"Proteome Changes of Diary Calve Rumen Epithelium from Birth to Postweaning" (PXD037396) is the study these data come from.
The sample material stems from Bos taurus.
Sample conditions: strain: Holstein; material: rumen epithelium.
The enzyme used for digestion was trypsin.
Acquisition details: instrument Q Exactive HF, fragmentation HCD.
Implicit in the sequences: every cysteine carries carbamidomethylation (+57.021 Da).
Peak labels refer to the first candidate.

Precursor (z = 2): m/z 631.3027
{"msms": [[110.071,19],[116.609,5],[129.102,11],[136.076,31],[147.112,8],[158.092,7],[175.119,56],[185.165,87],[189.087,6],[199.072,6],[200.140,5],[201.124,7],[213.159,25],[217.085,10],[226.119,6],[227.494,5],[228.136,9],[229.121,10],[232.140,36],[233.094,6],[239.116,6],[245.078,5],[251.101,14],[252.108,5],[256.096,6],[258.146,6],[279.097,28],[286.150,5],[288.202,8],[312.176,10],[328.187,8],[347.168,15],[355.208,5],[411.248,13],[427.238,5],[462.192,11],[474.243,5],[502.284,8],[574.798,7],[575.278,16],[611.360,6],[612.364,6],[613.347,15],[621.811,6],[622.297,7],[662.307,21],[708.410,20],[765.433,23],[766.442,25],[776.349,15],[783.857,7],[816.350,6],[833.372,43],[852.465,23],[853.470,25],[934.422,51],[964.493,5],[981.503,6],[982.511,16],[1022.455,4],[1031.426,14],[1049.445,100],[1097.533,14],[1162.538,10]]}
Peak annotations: 1049.45 [y10] | 185.17 [a2] | 175.12 [y1] | 934.42 [y9] | 833.37 [y8] | 232.14 [y2] | 213.16 [b2] | 662.31 [y6] | 575.28 [y5] | 776.35 [y7] | 347.17 [y3] | 1031.43 [y10-H2O] | 462.19 [y4] | 1162.54 [y11] | 328.19 [b3] | 201.12 [int(SL)] | 622.30 [p-H2O 2+] | 158.09 [y1-NH3] | 816.35 [y8-NH3]
Peptide candidates:
1) VLDTGNSLDDGR - almost certain, 99%
Mods: none | Theoretical neutral mass: 1260.5946 Da | Precursor error: -3.0 ppm | Backbone bonds with an ion: 11 of 11 | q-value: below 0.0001 | Protein match: Microtubule actin crosslinking factor 1 (MACF1, A0AAA9T0L5) | Location: 3946-3957 | Species: Bos taurus